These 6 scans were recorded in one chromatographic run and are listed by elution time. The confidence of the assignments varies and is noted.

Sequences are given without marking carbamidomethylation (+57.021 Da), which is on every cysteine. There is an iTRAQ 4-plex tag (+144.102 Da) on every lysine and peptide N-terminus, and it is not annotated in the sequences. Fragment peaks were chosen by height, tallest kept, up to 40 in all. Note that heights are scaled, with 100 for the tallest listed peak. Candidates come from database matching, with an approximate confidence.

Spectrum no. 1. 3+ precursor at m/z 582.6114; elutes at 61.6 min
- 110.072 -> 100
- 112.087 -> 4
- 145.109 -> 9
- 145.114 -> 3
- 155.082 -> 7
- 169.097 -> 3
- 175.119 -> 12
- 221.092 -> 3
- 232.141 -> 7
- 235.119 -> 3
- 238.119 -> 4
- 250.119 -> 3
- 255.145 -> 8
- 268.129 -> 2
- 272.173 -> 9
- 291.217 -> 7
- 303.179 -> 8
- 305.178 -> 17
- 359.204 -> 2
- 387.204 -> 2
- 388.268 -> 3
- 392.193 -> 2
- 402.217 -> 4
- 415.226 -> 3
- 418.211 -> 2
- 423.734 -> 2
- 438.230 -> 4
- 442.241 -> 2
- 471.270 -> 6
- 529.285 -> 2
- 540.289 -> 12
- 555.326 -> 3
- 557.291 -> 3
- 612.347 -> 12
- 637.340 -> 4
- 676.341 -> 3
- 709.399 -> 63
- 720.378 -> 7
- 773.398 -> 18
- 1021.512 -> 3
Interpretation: SAPAS[+79.9663]PTHPGLM[+15.9949]SPR
Chance of being right: 90%
Could also be: SAPASPT[+79.9663]HPGLM[+15.9949]SPR - 5%
Too few site-determining ions to place the modification firmly.
Peak identities (top candidate):
y1 175.119
y2 272.173
y3 359.204
y6 676.341
y7 773.398
y7^2+ 387.204
b1 232.141
b2 303.179
b4 471.270
y2-NH3 255.145
y4-CH4SO 442.241
y5-CH4SO 555.326
y6-CH4SO 612.347
y7-CH4SO 709.399
b5-H3PO4 540.289
b6-H3PO4 637.340
b8-H3PO4^2+ 438.230
int. PG 155.082
int. AP 169.097
int. HP 235.119
imm. H 110.072
imm. R-NH3 112.087
intact tag 145.109

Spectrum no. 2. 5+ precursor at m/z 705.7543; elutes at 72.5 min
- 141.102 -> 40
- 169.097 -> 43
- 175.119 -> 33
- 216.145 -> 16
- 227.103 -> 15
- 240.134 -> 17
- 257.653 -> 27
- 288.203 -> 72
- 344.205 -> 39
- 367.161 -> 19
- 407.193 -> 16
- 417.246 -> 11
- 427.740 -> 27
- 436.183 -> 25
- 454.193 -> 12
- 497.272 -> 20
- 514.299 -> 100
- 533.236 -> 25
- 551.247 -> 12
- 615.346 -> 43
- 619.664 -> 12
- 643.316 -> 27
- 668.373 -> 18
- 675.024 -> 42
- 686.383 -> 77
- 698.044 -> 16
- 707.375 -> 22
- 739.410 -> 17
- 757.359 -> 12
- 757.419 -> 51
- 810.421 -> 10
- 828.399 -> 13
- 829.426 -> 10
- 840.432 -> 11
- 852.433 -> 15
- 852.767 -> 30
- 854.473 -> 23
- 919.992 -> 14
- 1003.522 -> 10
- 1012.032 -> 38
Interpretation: AQPSDNAPEKGNKS[+79.9663]PSPPPDGSPAATPEIR
Chance of being right: 75%
Could also be: AQPSDNAPEKGNKSPS[+79.9663]PPPDGSPAATPEIR - 15%; AQPSDNAPEKGNKSPSPPPDGS[+79.9663]PAATPEIR - 5%
Too few site-determining ions to place the modification firmly.
Peak identities (top candidate):
y1 175.119
y2 288.203
y3 417.246
y4 514.299
y4^2+ 257.653
y5 615.346
y6 686.383
y7 757.419
y8 854.473
y8^2+ 427.740
b1 216.145
b2 344.205
b5 643.316
b6 757.359
b7 828.399
y4-NH3 497.272
y6-H2O 668.373
y7-H2O 739.410
b14-H3PO4^2+ 919.992
b16-H3PO4^2+ 1012.032
int. AP-CO 141.102
int. AP 169.097
int. PE 227.103
int. PAA 240.134
int. PPDG 367.161
int. PPPD 407.193
int. PPDGS 454.193
int. PPPDGS 551.247

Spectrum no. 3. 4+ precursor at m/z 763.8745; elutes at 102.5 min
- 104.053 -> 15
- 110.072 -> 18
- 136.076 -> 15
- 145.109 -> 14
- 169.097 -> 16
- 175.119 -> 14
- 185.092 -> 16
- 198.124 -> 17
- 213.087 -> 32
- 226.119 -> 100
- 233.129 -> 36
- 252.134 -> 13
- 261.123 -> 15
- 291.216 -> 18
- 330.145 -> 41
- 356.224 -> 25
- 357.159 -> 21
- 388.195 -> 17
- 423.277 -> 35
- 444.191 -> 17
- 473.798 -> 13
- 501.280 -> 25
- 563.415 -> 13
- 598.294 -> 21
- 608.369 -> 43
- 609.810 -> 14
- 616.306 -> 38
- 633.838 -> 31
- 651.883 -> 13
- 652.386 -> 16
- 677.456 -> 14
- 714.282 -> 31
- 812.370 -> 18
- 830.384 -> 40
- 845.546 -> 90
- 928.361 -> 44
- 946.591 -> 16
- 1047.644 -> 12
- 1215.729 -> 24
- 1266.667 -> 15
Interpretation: SS[+79.9663]SLDMTPYSTPQMSPATTPANKK
Chance of being right: 40%
Could also be: SSS[+79.9663]LDMTPYSTPQMSPATTPANKK - 35%; S[+79.9663]SSLDMTPYSTPQMSPATTPANKK - 15%
Too few site-determining ions to place the modification firmly.
Peak identities (top candidate):
y1 291.216
y2 563.415
y3 677.456
y5 845.546
y5^2+ 423.277
y6 946.591
y6^2+ 473.798
y7 1047.644
y9 1215.729
y9^2+ 608.369
y10^2+ 651.883
b5 714.282
b3-H3PO4 388.195
b4-H3PO4 501.280
b5-H3PO4 616.306
b7-H2O 928.361
int. PA 169.097
int. SP 185.092
int. PQ-CO 198.124
int. PQ 226.119
int. PY-CO 233.129
int. PY 261.123
int. PQM 357.159
int. PQMS 444.191
imm. M 104.053
imm. Y 136.076
intact tag 145.109
y10^2+ isotope 652.386

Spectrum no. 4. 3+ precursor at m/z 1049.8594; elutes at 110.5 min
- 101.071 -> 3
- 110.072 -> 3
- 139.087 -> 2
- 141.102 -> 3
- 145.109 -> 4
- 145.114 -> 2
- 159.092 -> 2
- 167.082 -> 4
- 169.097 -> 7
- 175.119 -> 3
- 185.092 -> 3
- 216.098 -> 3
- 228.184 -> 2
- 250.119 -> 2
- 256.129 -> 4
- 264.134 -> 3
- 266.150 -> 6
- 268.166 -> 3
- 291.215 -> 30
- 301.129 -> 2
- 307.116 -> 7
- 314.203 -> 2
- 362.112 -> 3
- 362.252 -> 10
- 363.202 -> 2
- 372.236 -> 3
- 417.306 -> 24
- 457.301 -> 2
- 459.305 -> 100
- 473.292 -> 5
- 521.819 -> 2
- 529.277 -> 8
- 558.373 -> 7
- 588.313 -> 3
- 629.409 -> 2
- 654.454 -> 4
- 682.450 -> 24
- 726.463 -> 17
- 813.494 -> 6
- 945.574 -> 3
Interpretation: KPPAPPS[+79.9663]PVQSQS[+79.9663]PSTNWSPAVPAK
Chance of being right: 50%
Could also be: KPPAPPS[+79.9663]PVQSQSPS[+79.9663]TNWSPAVPAK - 15%; KPPAPPS[+79.9663]PVQSQSPST[+79.9663]NWSPAVPAK - 10%; KPPAPPS[+79.9663]PVQS[+79.9663]QSPSTNWSPAVPAK - 10%; none of these - 15%
Too few site-determining ions to place the modification firmly.
Peak identities (top candidate):
y1 291.215
y2 362.252
y3 459.305
y4 558.373
y5 629.409
y6 726.463
y7 813.494
b1 417.306
b4 682.450
b7-H3PO4 945.574
b7-H3PO4^2+ 473.292
b8-H3PO4^2+ 521.819
a4 654.454
int. PA-CO 141.102
int. PS-H2O 167.082
int. PA 169.097
int. PS 185.092
int. QS 216.098
int. SPA 256.129
int. PPA 266.150
int. PAV 268.166
int. NW 301.129
int. PPS[+79.9663] 362.112
int. PPAP 363.202
imm. Q 101.071
imm. W 159.092
intact tag 145.109

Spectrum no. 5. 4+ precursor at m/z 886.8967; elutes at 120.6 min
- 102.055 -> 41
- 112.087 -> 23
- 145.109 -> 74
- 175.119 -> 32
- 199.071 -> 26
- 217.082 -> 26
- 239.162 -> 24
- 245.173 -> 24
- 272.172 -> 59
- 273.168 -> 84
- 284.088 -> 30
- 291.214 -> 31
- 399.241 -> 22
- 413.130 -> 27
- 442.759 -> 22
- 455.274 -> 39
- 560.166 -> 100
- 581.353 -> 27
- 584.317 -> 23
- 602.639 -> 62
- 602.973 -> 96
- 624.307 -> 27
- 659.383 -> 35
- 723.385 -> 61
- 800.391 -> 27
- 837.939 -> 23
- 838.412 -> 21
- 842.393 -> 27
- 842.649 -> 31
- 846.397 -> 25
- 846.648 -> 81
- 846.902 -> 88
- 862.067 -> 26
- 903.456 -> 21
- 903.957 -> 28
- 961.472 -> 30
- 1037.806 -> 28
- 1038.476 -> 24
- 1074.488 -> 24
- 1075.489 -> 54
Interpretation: QLS[+79.9663]ESESSLEM[+15.9949]DDERYFNEMSAQGLRPR
Chance of being right: 45%
Could also be: QLS[+79.9663]ESESSLEMDDERYFNEM[+15.9949]SAQGLRPR - 40%; none of these - 15%
Too few site-determining ions to place the modification firmly.
Peak identities (top candidate):
y1 175.119
y2 272.172
y7^2+ 399.241
y8^2+ 442.759
b1 273.168
y5-NH3 581.353
b3-H3PO4 455.274
b4-H3PO4 584.317
b6-H3PO4 800.391
a1 245.173
imm. E 102.055
imm. R-NH3 112.087
intact tag 145.109

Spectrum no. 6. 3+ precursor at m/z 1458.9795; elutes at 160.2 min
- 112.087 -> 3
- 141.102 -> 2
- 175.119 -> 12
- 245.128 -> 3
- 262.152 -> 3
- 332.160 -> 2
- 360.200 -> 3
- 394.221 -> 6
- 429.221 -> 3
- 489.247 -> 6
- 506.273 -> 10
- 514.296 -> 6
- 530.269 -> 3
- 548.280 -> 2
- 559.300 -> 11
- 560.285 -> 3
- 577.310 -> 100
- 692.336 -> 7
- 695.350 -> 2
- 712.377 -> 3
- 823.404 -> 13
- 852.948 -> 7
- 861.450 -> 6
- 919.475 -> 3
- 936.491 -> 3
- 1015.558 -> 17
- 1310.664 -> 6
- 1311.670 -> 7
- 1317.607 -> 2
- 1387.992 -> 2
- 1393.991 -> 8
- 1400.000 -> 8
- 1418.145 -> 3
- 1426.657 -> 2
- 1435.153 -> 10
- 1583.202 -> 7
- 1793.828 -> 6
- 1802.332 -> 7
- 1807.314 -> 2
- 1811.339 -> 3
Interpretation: SQSTFQLYS[+79.9663]EAEREASWSEDRPGTPES[+79.9663]PLLDAPFSR
Chance of being right: 35%
Could also be: SQSTFQLYSEAEREAS[+79.9663]WSEDRPGTPES[+79.9663]PLLDAPFSR - 20%; SQSTFQLYSEAEREASWS[+79.9663]EDRPGTPES[+79.9663]PLLDAPFSR - 20%; SQSTFQLY[+79.9663]SEAEREASWSEDRPGTPES[+79.9663]PLLDAPFSR - 5%; none of these - 20%
Too few site-determining ions to place the modification firmly.
Peak identities (top candidate):
y1 175.119
y2 262.152
y4 506.273
y5 577.310
y6 692.336
y9 1015.558
b2 360.200
b4 548.280
b5 695.350
b6 823.404
b7 936.491
y2-NH3 245.128
y4-NH3 489.247
y5-H2O 559.300
y5-NH3 560.285
y12-H3PO4 1310.664
y16-H3PO4^2+ 861.450
b3-H2O 429.221
b4-H2O 530.269
b24-H3PO4^2+ 1435.153
int. PFS 332.160
imm. R-NH3 112.087
y12-H3PO4 isotope 1311.670

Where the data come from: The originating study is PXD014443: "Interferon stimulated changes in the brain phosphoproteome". The origin of the sample is Mus musculus. Conditions of this sample: material: primary astrocytes; extract: singly phosphorylated peptides; fraction: 2. Digestion was done with trypsin. The spectra were recorded on Q Exactive.